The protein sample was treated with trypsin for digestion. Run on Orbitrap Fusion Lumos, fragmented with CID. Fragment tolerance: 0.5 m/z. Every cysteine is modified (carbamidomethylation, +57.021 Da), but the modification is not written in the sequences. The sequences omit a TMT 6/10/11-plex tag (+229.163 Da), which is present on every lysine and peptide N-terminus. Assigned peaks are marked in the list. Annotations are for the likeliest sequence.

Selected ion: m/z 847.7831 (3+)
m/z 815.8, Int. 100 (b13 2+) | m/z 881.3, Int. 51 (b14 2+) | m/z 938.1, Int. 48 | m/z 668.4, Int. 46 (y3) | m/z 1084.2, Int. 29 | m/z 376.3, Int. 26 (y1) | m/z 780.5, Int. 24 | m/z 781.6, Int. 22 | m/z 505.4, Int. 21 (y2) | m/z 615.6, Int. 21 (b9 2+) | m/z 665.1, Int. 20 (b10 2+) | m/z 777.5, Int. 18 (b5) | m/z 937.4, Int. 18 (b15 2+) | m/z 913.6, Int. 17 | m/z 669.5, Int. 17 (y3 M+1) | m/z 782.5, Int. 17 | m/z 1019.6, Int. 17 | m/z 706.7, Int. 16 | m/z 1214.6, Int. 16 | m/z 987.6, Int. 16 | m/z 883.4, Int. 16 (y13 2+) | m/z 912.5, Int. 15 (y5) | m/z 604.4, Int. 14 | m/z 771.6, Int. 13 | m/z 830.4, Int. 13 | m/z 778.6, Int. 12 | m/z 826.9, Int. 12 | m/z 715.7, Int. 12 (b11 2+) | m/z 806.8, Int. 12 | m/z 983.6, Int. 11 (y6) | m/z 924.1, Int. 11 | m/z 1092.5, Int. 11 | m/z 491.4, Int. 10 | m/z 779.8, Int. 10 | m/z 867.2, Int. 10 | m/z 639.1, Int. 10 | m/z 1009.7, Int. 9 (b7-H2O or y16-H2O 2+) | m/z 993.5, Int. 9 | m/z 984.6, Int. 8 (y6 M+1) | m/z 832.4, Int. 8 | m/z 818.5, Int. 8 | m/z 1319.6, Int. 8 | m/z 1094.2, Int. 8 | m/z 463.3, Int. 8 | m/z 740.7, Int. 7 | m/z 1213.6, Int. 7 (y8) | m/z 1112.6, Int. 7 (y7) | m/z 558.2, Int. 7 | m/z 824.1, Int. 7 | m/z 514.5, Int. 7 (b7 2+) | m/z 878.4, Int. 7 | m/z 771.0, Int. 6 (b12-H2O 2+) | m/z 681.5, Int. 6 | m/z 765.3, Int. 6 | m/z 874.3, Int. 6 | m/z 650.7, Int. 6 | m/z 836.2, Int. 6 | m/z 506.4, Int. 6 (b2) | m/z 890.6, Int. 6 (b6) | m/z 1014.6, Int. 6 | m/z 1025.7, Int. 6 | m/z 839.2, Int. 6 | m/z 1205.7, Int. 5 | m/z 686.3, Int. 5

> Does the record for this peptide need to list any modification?
Nope.

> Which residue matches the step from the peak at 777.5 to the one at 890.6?
The distance between the peaks is 113.1, which fits the residue mass of leucine or isoleucine (L/I), 113.1.

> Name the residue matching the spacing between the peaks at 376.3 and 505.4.
The difference is 129.1, which corresponds to glutamate (E), residue mass 129.0.

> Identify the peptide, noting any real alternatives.
LYVGDLHSDVTEAMLYEK - 99%